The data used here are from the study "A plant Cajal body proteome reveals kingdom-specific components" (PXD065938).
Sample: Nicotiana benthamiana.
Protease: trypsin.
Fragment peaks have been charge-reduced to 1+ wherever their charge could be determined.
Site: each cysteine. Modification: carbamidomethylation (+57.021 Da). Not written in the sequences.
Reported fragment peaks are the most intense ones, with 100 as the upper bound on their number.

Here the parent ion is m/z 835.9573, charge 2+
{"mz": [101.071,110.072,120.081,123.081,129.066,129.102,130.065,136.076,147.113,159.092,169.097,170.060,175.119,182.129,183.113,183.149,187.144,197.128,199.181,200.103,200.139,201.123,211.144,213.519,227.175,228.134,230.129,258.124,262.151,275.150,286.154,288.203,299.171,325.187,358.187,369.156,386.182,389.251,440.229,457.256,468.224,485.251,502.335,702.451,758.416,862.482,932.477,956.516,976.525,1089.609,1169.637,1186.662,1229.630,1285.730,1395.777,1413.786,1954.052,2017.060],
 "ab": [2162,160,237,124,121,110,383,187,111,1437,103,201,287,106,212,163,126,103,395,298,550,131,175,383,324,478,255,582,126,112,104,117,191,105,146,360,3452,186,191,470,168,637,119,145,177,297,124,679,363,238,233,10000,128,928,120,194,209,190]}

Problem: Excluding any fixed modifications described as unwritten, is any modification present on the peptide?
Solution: No reportable modification.

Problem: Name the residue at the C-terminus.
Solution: Arginine, written R.

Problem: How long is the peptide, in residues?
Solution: A total of 14 residues.

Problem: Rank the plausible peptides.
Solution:
1) WAQVPLNCSILTLR (99%)

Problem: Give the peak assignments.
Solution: [(175.119, "y1"), (288.203, "y2"), (389.251, "y3"), (502.335, "y4"), (702.451, "y6"), (862.482, "y7"), (976.525, "y8"), (1089.609, "y9"), (1186.662, "y10"), (1285.730, "y11"), (1413.786, "y12"), (258.124, "b2"), (386.182, "b3"), (485.251, "b4"), (1169.637, "y10-NH3"), (1395.777, "y12-H2O"), (369.156, "b3-NH3"), (468.224, "b4-NH3"), (230.129, "a2"), (358.187, "a3"), (457.256, "a4"), (183.113, "int SI-H2O"), (183.149, "int PL-CO"), (197.128, "int VP"), (199.181, "int IL-CO"), (200.103, "int AQ"), (200.139, "int QV-CO"), (201.123, "int SI"), (211.144, "int PL"), (227.175, "int IL"), (228.134, "int QV"), (299.171, "int AQV"), (325.187, "int QVP"), (101.071, "imm. Q"), (159.092, "imm. W")]

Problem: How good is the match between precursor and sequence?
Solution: Calculation gives m/z 835.9560, hence an error of +1.6 ppm.

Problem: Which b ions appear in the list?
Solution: b2, b3 and b4.